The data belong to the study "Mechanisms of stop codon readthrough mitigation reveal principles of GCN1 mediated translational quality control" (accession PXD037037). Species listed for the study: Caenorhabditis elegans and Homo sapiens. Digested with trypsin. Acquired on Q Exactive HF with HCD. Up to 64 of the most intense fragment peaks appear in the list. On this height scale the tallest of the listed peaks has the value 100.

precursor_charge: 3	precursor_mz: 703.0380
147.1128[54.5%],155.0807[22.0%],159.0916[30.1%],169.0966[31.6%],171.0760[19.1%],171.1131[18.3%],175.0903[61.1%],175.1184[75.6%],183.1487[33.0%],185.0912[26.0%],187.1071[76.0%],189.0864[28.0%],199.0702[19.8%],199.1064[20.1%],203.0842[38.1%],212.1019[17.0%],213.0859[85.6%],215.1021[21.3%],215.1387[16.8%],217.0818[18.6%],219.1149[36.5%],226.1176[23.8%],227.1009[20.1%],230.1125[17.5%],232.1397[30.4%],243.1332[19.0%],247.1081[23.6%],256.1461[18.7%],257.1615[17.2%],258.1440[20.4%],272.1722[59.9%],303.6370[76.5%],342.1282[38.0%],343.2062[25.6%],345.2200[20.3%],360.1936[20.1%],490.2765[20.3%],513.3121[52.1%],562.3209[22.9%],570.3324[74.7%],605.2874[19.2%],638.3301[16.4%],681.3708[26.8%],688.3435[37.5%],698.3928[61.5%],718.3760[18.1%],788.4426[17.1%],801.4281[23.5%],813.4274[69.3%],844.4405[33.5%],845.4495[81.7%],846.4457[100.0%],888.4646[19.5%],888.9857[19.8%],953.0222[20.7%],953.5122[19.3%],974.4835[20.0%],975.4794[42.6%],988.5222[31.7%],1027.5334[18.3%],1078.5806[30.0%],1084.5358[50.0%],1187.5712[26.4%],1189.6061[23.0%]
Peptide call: MAESLRIPEGPIDQGPAIGR
Estimated confidence: secure
Modifications: none; Calculated monoisotopic mass: 2106.0892 Da; Matched intensity: 34%; Bonds covered: 14 of 19; Protein: Alpha-(1,6)-fucosyltransferase (FUT8, Q9BYC5); Protein positions: 63-82; Organism: Homo sapiens; Neutral mass: 2106.092 Da
Annotation:
y1: 175.12
y6: 570.33
y8: 813.43
y7: 698.39
a2: 175.09
y5: 513.31
b10: 1084.54
b2: 203.08
b6: 688.34
y19^2+: 988.52
y2: 232.14
y7-17: 681.37
int GPA: 226.12
b7: 801.43
y18^2+: 953.02
y3: 345.22
b9: 1027.53
y5^2+: 257.16
y15^2+: 788.44